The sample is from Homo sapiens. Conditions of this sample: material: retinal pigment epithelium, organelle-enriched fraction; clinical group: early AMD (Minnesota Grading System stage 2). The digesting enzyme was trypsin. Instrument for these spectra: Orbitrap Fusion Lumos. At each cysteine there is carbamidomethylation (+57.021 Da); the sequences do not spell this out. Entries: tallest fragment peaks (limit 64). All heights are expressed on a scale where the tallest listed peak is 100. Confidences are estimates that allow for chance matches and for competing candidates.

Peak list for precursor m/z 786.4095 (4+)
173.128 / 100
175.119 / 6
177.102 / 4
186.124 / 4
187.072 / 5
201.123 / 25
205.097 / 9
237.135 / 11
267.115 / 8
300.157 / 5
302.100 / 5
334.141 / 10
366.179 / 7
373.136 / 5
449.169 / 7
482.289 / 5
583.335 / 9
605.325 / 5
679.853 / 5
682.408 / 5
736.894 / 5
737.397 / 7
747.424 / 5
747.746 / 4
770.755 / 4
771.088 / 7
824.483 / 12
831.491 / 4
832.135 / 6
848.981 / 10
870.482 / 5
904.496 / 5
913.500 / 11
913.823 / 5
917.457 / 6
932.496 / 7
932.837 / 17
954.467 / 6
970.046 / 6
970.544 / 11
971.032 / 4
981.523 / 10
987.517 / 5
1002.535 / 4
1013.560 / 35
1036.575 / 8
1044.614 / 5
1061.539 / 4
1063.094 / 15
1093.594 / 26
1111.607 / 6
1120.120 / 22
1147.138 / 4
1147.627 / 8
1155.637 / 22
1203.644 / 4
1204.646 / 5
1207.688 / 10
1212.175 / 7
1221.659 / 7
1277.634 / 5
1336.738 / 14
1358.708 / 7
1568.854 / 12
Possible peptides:
1) SIFGEDALANVSIEKPIHQGPDAAVTGHIR: 0.99
Calculated monoisotopic mass: 3141.6207 Da
Precursor mass error: -3.8 ppm
Cleavages seen: 22 of 29
Protein match: Coatomer subunit beta (COPB1, P53618)
Location: 899-928
Residues whose order the peaks leave open: S1-I2, G4-E5, P16-I17, P21-D22, G27-I29
Assignments:
- a2, 173.128
- y19++, 1013.560
- y11, 1093.594
- b2, 201.123
- y22++, 1155.637
- y21++, 1120.120
- y27+++ iso1, 932.837
- y20++, 1063.094
- y15, 1568.854
- y8, 824.483
- y17++, 913.500
- y18++ iso1, 970.544
- y28+++, 981.523
- y16++, 848.981
- y5, 583.335
- y10, 1036.575
- FGED internal, 449.169
- y27+++, 932.496
- y13, 1358.708
- y23++, 1212.175
- y12, 1221.659
- y22+++ iso1, 771.088
- y18++, 970.046
- y1, 175.119
- y21-NH3++, 1111.607
- y24+++, 832.135
- y12-H2O iso1, 1204.646
- y4, 482.289
- y13++, 679.853
- y25+++, 870.482
- y6, 682.408
- y17-H2O++, 904.496
- y22-NH3++, 1147.138
- y12-H2O, 1203.644
- y22+++, 770.755
Likely interfering peptide: VHEYNVLLETLSR/2 at m/z 786.92, with b3 366.179, y9 1044.614, y10 1207.688, y11 1336.738